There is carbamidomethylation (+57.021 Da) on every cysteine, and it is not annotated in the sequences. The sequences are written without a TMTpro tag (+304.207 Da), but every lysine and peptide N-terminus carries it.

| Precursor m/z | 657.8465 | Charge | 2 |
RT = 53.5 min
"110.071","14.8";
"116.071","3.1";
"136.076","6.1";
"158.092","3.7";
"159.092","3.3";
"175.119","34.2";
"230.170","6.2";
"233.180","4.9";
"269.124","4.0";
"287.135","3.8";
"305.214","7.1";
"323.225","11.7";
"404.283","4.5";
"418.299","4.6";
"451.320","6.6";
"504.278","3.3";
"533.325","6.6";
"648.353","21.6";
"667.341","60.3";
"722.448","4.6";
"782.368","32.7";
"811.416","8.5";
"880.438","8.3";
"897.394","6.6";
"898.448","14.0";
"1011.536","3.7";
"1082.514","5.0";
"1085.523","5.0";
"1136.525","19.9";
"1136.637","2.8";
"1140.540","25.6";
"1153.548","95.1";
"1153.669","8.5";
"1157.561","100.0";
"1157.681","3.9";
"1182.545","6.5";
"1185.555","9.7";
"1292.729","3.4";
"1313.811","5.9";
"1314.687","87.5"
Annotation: 175.119 y1 +R; 504.278 y4 +SLE; 667.341 y5 +Y; 782.368 y6 +D; 897.394 y7 +D; 418.299 b1 +L; 533.325 b2 +D; 648.353 b3 +D; 811.416 b4 +Y; 898.448 b5 +S; 1011.536 b6 +L; 158.092 y1-NH3; 287.135 y2-NH3; 880.438 b5-H2O; 1314.687 parent; 136.076 Imm-Y; 305.214 intact tag
Putative IDs:
* LDDYSLER | confident, 99%
Mods: only the fixed ones
Calculated mass: 1313.6788 Da
Mass error: -0.3 ppm
Matched intensity: 47%
Bonds covered: 7 of 7
Measured neutral mass: 1313.678 Da
Residues the ladder does not order: none

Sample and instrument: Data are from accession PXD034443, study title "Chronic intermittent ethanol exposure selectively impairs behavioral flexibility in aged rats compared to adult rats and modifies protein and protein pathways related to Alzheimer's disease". The sample originates from Rattus norvegicus. Sample details: material: hippocampus; time: aged (70 weeks old at start); tmt mix: ethanol gavage and water gavage rats; fraction: 15. Enzyme used for proteolysis: trypsin. Spectra from Q Exactive HF.